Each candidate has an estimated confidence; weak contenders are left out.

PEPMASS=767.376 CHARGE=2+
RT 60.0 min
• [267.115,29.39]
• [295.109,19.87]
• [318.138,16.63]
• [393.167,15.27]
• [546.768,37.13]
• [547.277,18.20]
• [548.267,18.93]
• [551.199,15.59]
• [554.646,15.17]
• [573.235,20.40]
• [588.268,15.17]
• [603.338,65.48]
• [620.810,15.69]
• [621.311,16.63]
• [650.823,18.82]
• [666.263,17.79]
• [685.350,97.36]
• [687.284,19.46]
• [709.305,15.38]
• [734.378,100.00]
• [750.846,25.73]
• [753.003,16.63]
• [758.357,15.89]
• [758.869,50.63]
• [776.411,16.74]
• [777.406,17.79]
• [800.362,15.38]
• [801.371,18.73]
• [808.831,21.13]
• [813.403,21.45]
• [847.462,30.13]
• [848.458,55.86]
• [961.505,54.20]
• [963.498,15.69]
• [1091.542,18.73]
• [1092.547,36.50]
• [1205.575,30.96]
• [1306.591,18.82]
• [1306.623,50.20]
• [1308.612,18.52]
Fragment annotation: 603.338 y5; 734.378 y6; 847.462 y7; 961.505 y8; 1205.575 y10; 1306.623 y11; 573.235 b5; 687.284 b6; 800.362 b7; 758.357 precursor-H2O++; 758.869 precursor-NH3++
Match: NLTDENIMSVLER 99%
Monoisotopic mass: 1532.7505 Da | Bonds covered: 6 of 12 | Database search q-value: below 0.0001

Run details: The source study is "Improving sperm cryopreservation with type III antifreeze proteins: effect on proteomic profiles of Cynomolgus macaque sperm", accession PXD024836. Recorded for this sample: organism: Macaca fascicularis; material: sperm. Proteins were subjected to digestion with trypsin. Data were collected on timsTOF Pro.